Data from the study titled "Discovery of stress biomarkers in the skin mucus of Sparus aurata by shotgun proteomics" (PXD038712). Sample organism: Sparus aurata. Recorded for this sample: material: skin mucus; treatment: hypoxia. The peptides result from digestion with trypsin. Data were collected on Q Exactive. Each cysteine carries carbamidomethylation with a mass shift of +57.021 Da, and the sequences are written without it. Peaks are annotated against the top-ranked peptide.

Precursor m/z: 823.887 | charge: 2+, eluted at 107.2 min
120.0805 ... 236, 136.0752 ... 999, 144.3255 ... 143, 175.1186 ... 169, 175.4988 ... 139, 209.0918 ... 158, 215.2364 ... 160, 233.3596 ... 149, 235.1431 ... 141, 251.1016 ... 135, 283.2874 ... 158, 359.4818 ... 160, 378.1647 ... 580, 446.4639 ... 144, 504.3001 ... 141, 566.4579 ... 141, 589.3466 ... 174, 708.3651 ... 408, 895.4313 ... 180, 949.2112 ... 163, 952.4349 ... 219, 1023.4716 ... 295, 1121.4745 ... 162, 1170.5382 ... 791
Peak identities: [(120.0805, "Imm-F"), (136.0752, "Imm-Y"), (175.1186, "y1"), (378.1647, "b3"), (708.3651, "y6"), (952.4349, "y8"), (1023.4716, "y9"), (1170.5382, "y10")]
Ranking:
- VDYVFAEN[+0.9840]GLEAYR - 0.90
Explained intensity: 60%
Source protein: Phosphomannomutase (PMM2, A0A671UVY5)
Position in protein: 67-80
Organism: Sparus aurata
Observed mass: 1645.759 Da
Residues whose order the peaks leave open: V1-Y3, E7-N8, G9-Y13